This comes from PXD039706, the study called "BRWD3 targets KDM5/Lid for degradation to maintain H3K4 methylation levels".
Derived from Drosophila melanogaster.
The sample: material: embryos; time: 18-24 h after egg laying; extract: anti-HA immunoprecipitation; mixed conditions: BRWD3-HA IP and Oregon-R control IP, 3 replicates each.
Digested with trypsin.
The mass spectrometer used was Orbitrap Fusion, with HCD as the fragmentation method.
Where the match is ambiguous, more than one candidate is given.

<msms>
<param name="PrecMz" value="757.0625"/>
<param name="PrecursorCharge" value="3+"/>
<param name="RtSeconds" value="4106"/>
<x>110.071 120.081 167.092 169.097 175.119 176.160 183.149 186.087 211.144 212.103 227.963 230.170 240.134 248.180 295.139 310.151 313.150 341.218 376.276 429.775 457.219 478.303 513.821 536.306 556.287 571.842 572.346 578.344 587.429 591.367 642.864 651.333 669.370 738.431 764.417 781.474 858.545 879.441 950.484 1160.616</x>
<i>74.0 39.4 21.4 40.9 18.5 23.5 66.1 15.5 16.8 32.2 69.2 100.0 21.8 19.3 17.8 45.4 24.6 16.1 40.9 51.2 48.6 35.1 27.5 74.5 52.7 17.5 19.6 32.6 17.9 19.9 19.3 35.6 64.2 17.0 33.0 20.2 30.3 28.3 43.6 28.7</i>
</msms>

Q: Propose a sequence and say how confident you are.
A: TAHFVLPNTQPIADLDC(+57.02)K(+229.16) - very likely, 90%

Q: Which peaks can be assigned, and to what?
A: y1 (376.276), y2 (536.306), y3 (651.333), y4 (764.417), y5 (879.441), y6 (950.484), y8 (1160.616), b3 (310.151), b4 (457.219), b5 (556.287), b6 (669.370), internal LP-CO (183.149), internal LP (211.144), internal PN (212.103), internal PNT-H2O (295.139), internal PNT (313.150), imm H (110.071), imm F (120.081), intact tag (230.170)

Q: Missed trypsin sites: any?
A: None were missed.

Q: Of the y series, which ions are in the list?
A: y1, y2, y3, y4, y5, y6 and y8.

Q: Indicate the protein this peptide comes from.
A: Dipeptidyl peptidase 3 (DppIII, Q9VHR8), residues 68 to 85 (other genes whose proteins hold it: 1).